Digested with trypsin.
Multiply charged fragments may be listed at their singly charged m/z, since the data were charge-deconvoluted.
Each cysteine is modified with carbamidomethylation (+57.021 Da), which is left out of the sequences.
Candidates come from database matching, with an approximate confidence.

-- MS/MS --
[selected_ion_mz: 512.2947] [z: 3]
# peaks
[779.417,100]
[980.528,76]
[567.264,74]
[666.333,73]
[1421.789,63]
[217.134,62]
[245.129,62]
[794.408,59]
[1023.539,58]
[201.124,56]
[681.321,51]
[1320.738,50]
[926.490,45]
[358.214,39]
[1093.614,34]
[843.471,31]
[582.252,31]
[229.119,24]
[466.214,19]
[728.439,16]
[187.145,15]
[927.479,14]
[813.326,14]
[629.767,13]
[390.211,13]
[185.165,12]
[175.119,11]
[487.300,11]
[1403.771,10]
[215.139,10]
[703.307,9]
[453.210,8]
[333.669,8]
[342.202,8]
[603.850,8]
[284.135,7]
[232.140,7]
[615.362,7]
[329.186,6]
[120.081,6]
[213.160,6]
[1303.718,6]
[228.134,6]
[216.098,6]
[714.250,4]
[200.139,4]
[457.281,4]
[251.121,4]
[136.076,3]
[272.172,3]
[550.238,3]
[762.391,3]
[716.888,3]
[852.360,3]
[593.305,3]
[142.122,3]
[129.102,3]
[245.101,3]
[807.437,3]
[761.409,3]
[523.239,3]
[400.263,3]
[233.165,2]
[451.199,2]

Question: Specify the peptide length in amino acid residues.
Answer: A total of 13 residues.

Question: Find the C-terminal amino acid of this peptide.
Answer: R = arginine.

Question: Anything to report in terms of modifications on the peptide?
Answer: No reportable modification.

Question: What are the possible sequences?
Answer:
* LTNLLHDIQSKPR	0.99

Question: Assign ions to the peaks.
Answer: y1 at 175.119; a2 at 187.145; b2 at 215.139; y2 at 272.172; b3 at 329.186; y3 at 400.263; internal IQSK at 457.281; y4 at 487.300; y10++ at 603.850; y5 at 615.362; y6 at 728.439; b7 at 807.437; y7 at 843.471; y8 at 980.528; y9 at 1093.614; y11-NH3 at 1303.718; y11 at 1320.738; y12-H2O at 1403.771; y12 at 1421.789